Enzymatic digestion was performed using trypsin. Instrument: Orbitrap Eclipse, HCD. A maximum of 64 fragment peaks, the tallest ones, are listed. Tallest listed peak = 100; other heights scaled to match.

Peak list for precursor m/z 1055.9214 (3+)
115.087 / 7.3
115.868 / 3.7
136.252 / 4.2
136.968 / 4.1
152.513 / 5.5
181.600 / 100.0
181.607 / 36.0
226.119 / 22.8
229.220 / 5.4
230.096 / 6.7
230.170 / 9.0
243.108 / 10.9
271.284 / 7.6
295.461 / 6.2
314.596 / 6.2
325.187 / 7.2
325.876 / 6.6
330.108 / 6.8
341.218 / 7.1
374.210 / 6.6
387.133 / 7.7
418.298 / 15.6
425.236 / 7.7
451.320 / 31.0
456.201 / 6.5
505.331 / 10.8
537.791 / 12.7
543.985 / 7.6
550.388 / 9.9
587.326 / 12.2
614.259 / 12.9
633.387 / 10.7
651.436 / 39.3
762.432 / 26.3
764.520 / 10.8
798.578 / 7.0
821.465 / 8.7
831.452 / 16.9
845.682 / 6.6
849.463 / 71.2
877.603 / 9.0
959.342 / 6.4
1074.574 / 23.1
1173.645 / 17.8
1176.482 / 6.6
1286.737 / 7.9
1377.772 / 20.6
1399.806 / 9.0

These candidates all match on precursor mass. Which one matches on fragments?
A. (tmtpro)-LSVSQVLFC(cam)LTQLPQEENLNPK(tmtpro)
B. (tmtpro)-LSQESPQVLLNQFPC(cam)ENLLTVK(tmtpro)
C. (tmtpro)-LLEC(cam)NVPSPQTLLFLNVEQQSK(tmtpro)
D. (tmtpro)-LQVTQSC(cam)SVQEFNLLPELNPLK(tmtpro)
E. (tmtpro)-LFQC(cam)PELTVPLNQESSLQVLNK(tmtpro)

Answer: B ((tmtpro)-LSQESPQVLLNQFPC(cam)ENLLTVK(tmtpro)).

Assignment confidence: 0.99
Matched peaks: 226.12 [int. PQ], 243.11 [int. NQ], 325.19 [int. PQV], 341.22 [int. QVL], 387.13 [int. PC(cam)E], 418.30 [b1], 451.32 [y1], 505.33 [b2], 550.39 [y2], 614.26 [int. PC(cam)ENL], 633.39 [b3], 651.44 [y3], 762.43 [b4], 764.52 [y4], 821.47 [a5], 831.45 [b5-18], 849.46 [b5], 877.60 [y5], 1074.57 [b7], 1173.65 [b8], 1286.74 [b9], 1377.77 [y9], 1399.81 [b10]